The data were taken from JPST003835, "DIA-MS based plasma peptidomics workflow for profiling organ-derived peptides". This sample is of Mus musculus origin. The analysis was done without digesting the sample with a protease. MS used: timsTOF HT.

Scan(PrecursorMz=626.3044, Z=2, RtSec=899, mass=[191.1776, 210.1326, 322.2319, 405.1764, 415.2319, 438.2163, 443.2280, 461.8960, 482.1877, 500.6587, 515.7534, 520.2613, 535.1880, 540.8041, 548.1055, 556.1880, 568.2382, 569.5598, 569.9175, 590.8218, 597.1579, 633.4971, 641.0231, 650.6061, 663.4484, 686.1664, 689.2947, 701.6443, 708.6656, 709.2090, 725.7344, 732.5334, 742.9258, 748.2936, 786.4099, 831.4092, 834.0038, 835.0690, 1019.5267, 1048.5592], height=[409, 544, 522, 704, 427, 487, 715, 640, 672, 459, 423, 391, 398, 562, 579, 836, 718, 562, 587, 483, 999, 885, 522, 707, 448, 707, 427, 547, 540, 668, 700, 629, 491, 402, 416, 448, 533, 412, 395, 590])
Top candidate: SQQVLQYNSAN
Assignment confidence: 90%
Modifications: none | Molecular formula: C52H82N16O20 | Theoretical neutral mass: 1250.5891 Da | Backbone bonds with an ion: 3 of 10 | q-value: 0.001 | Observed mass: 1250.594 Da
Fragment assignments: y5 at 568.2382; b4 at 443.2280; y4 at 405.1764; a4 at 415.2319